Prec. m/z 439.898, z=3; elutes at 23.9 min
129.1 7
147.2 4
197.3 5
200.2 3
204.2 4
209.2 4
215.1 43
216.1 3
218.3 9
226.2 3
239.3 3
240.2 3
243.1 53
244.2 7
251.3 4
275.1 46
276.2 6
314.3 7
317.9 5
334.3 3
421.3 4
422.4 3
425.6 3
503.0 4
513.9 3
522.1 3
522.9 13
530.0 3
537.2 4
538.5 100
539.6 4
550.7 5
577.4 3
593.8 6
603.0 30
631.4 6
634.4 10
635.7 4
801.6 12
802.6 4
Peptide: IEAQNKPFD[Carbamidomethyl]AK
Assignment confidence: 0.60
Competing matches: IEAQNK[Carbamidomethyl]PFDAK (0.10)
Too few site-determining ions to place the modification firmly.
Observed mass: 1316.672 Da
Annotated peaks for the first candidate: 129.1 is y1-H2O, 147.2 is y1, 200.2 is y2-H2O, 215.1 is a2, 218.3 is y2, 243.1 is b2, 314.3 is b3, 317.9 is y5^2, 503.0 is y8^2, 538.5 is y9^2, 603.0 is y10^2, 634.4 is y5

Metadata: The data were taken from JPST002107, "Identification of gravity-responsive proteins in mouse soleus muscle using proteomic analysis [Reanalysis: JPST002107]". The specimen is from Mus musculus. For digestion, trypsin was used. Instrument: LTQ Orbitrap Elite, CID. Fragment m/z values are accurate only to about 0.5.